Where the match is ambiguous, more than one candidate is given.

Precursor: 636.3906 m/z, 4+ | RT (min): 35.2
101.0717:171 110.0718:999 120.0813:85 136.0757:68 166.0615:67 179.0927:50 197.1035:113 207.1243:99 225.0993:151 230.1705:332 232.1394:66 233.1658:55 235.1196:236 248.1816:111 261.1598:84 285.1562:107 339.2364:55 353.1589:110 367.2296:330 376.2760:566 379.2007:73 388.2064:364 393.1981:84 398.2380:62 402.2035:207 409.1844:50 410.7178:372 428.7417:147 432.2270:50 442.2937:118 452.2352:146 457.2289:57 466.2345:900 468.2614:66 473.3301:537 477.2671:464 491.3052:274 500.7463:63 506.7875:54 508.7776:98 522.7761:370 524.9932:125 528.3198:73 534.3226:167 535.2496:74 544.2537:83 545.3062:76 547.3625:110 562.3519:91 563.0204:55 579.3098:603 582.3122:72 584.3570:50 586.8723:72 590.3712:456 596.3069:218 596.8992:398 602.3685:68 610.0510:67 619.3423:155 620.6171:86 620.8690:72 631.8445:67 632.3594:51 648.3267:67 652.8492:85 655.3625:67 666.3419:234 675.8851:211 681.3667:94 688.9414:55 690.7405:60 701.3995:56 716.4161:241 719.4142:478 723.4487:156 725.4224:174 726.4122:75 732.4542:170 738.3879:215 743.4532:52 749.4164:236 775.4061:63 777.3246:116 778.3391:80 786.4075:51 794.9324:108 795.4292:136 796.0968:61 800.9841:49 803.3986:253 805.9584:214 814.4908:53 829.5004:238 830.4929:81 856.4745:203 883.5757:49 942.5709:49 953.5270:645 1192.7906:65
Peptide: [+229.1629]-K[+229.1629]PAQPLVPSSHLLNEPK[+229.1629]
ID confidence: 98%
Elemental formula: C108[13C]12H199N26[15N]3O30 | Monoisotopic mass: 2541.5251 Da | Precursor mass error: +3.2 ppm | Share of listed intensity explained: 30% | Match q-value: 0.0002 | Taxon: Rattus norvegicus | Neutral mass: 2541.533 Da | Residues whose order the peaks leave open: K1-Q4, P5-L6, P8-S9
Labelled peaks: [(101.07, "Q immonium"), (110.07, "H immonium"), (230.17, "cleaved tag"), (376.28, "y1"), (409.18, "internal PSSH"), (442.29, "b4 2+"), (473.33, "y2"), (534.32, "b11 3+"), (547.36, "b6 2+"), (584.36, "y3-H2O"), (596.90, "b7 2+"), (602.37, "y3"), (675.89, "y10 2+"), (688.94, "b9 2+"), (690.74, "b15 3+"), (716.42, "y4"), (723.45, "b10-H2O 2+"), (725.42, "y11 2+"), (732.45, "b10 2+"), (800.98, "b11 2+"), (829.50, "y5"), (830.49, "y13 2+"), (883.58, "b4"), (942.57, "y6"), (1192.79, "b7")]
Likely co-fragmented peptide: [+229.1629]-HPDSHQLFIGNLPHEVDK[+229.1629] (4+), giving y2 491.31, b3 579.31, y3 590.37, b4 666.34, y4 719.41, b5 803.40, y5 856.47, y6 953.53

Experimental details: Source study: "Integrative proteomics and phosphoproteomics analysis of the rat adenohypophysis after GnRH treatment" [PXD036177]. Sampled organism(s): Rattus norvegicus. Conditions of this sample: material: adenohypophysis; multiplexed conditions: negative control and GnRH (gonadorelin) treated. The protease used was trypsin. Peptides were fragmented with HCD and the spectra were recorded on Q Exactive HF.